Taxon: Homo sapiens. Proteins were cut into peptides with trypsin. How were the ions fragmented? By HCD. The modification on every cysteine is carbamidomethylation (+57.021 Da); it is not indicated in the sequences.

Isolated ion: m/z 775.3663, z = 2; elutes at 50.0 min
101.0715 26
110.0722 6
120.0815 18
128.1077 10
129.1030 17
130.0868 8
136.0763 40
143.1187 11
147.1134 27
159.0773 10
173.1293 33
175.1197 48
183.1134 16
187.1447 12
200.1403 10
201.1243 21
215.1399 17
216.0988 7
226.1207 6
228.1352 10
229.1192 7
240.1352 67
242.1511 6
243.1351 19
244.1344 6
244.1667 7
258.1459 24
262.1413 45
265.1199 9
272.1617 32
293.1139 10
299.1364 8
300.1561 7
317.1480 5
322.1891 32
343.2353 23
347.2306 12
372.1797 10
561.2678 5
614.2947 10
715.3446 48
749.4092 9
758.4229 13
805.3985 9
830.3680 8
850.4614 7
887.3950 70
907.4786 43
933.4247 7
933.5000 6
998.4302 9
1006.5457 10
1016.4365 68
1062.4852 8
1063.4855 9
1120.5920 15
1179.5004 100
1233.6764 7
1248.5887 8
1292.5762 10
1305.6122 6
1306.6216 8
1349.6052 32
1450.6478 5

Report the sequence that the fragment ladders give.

Neutral mass 1548.718 Da (precursor m/z 775.3663, 2+).

Here is the y series, read from the C-terminus and starting from water plus a proton (19.018):
y1 175.1197: +156.1019 = R
y2 322.1891: +147.0694 = F
y4 614.2947: +292.1056 = tentatively E + Y, order unknown
y5 715.3446: +101.0499 = T
y6 830.3680: +115.0234 = tentatively D
y7 887.3950: +57.0270 = G
y8 1016.4365: +129.0415 = E
y9 1179.5004: +163.0639 = Y
y10 1292.5762: +113.0758 = L/I
y11 1349.6052: +57.0290 = G
y12 1450.6478: +101.0426 = T
From the end of the y ladder to the whole peptide (MH+): 99.08 = V

b ladder, read from the N-terminal end, beginning with a proton (1.007):
b2 201.1243: +200.1170 = tentatively L/I + S, or T + V, order unknown
b3 258.1459: +57.0216 = G

Partial sequence: VTGLYEG(115.0234 Da)T(292.1056 Da)FR. Each L may be isoleucine.

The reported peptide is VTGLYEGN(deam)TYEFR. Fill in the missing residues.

115.0234: N(deam), 115.027 by calculation
292.1056: YE, 292.106 by calculation
The peptide's calculated mass is 1548.710 Da.

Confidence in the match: 99%
Annotation: 1179.5004 y9; 887.3950 y7; 1016.4365 y8; 240.1352 b3-H2O; 715.3446 y5; 175.1197 y1; 136.0763 Imm-Y; 173.1293 a2; 1349.6052 y11; 272.1617 int TGL; 322.1891 y2; 258.1459 b3; 201.1243 b2; 120.0815 Imm-F; 183.1134 b2-H2O; 159.0773 int TG; 614.2947 y4; 293.1139 int YE; 1292.5762 y10; 998.4302 y8-H2O; 265.1199 int TY; 830.3680 y6; 1450.6478 y12